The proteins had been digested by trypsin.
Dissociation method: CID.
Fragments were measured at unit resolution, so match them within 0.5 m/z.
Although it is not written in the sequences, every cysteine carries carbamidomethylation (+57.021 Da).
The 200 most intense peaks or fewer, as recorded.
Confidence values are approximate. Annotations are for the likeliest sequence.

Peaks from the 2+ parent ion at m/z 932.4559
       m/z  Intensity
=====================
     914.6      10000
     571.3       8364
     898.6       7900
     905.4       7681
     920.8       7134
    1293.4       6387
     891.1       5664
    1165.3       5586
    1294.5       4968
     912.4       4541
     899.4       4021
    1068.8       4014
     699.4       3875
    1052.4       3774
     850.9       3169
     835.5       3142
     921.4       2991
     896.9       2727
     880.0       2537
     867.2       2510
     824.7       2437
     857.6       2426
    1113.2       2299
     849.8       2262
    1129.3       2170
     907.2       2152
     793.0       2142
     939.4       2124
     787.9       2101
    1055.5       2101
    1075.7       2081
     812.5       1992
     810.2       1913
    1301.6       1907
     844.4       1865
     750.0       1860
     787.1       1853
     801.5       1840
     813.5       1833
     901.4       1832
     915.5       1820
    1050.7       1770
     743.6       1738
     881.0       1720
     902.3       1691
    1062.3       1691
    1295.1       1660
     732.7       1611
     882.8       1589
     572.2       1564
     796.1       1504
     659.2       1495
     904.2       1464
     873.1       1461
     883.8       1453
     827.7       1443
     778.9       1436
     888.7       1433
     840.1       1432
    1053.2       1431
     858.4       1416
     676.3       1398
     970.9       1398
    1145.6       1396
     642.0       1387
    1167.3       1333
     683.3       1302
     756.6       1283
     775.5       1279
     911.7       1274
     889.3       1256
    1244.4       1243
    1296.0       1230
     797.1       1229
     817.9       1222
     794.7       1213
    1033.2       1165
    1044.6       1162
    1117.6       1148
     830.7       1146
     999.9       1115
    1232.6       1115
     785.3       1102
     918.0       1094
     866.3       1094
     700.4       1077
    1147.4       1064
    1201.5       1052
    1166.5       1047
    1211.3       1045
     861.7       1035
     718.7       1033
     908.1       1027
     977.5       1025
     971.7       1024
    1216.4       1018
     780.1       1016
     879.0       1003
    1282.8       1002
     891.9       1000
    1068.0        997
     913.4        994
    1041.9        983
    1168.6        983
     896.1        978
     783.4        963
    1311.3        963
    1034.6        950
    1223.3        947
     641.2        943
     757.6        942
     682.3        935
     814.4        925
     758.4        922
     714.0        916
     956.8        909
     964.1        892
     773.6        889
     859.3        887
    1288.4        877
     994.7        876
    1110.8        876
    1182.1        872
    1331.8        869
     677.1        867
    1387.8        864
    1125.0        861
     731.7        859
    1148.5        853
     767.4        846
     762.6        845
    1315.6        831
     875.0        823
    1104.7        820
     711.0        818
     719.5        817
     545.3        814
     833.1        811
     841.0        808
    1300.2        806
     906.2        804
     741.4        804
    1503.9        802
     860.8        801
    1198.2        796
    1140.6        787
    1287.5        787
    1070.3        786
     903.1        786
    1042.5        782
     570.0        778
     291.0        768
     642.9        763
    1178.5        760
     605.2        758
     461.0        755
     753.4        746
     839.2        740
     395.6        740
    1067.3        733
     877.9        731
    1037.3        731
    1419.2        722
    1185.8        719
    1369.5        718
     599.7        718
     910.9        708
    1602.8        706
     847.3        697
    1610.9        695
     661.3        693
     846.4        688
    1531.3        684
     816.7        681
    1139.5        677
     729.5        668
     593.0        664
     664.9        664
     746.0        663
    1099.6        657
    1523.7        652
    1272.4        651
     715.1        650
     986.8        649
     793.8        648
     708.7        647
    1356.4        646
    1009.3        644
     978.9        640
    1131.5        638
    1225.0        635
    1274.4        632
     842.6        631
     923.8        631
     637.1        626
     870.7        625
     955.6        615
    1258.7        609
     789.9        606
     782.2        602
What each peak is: 571.3 -> y(5)+, 699.4 -> y(6)+, 812.5 -> y(7)+, 801.5 -> y(14)++, 875.0 -> y(15)++, 810.2 -> b(7)+, 1052.4 -> b(9)+, 1165.3 -> b(10)+, 1293.4 -> b(11)+, 1602.8 -> b(14)+, 1369.5 -> y(12)-H2O+, 1147.4 -> b(10)-H2O+, 782.2 -> a(7)+, 572.2 -> y(5)+ iso1, 700.4 -> y(6)+ iso1, 1053.2 -> b(9)+ iso1, 1148.5 -> b(10)-H2O+ iso1, 1166.5 -> b(10)+ iso1, 1294.5 -> b(11)+ iso1
Peptide call: DFVDSMDEILQPLVDK - 90%
Molecular formula: C82H130N18O29S
Theoretical neutral mass: 1862.8972 Da
Neutral mass: 1862.897 Da
Residues the ladder does not order: V3-D7, E8-I9, P12-V14, D15-K16